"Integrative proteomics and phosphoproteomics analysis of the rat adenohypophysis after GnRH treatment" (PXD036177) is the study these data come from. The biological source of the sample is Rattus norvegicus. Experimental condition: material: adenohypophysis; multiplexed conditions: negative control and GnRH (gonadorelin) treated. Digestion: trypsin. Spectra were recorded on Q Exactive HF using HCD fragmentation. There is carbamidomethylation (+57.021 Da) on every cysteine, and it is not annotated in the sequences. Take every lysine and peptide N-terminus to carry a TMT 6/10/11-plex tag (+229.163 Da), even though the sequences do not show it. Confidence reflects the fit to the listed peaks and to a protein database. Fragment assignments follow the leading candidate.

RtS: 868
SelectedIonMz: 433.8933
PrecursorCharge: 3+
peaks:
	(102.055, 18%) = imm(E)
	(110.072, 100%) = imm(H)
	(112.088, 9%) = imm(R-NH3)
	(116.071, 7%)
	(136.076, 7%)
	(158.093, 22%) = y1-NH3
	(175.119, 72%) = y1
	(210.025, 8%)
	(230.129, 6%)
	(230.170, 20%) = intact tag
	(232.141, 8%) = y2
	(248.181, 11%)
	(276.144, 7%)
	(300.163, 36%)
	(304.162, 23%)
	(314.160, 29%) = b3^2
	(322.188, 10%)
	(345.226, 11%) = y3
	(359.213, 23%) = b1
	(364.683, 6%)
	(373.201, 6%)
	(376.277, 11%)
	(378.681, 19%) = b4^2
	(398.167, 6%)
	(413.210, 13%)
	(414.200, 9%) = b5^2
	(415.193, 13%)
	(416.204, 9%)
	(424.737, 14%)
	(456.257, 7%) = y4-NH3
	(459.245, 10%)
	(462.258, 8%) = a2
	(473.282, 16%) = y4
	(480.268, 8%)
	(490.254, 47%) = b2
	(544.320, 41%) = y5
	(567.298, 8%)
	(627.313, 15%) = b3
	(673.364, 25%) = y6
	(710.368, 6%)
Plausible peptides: {"EMHEAQLGR": "99%"}
Mass error: -1.8 ppm
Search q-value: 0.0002
Stretches of unproven order: none